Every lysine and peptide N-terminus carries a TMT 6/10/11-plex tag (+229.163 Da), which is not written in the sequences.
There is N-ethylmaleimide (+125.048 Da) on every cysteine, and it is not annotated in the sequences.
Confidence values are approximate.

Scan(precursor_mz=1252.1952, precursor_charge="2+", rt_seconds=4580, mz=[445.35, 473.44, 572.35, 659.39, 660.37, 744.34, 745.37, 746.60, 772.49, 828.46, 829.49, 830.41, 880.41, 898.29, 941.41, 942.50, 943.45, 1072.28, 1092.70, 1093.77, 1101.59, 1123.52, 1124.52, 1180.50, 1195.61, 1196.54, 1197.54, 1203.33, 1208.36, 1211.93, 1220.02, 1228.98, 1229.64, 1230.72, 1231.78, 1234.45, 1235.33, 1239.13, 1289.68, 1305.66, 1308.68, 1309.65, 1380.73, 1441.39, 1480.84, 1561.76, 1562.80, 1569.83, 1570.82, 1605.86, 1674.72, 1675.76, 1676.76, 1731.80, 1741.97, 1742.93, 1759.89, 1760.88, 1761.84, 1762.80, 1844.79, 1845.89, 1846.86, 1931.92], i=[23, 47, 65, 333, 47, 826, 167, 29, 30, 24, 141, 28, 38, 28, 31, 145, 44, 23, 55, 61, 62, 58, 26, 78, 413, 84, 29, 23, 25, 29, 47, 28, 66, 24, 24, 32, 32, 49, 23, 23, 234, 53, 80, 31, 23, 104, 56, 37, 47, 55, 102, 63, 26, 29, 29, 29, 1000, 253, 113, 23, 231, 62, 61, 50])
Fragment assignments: 659.39 y4, 772.49 y5, 829.49 y6, 942.50 y7, 1195.61 y10, 1380.73 y12, 1605.86 y14, 1759.89 y16, 1931.92 y18, 572.35 b3, 744.34 b5, 898.29 b7, 1123.52 b9, 1180.50 b10, 1308.68 b11, 1561.76 b14, 1674.72 b15, 1731.80 b16, 1844.79 b17, 1305.66 y11-H2O, 1741.97 y16-H2O, 445.35 a2, 660.37 y4 iso1, 745.37 b5 iso1, 830.41 y6 iso1, 943.45 y7 iso1, 1124.52 b9 iso1, 1196.54 y10 iso1, 1309.65 b11 iso1, 1562.80 b14 iso1, 1675.76 b15 iso1, 1760.88 y16 iso1, 1845.89 b17 iso1
Candidate: GWVGDPGPQGQPGVLGLPGEK (confidence 99%)
Monoisotopic mass: 2502.3637 Da | Bond coverage: 10 of 20 | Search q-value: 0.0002 | Taxon: Mus musculus | Neutral mass: 2502.376 Da

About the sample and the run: Sample species: Mus musculus. Protein cleavage by trypsin. MS2 spectra: CID, acquired on LTQ Orbitrap Velos. The fragment scans are low resolution (about ±0.5 m/z).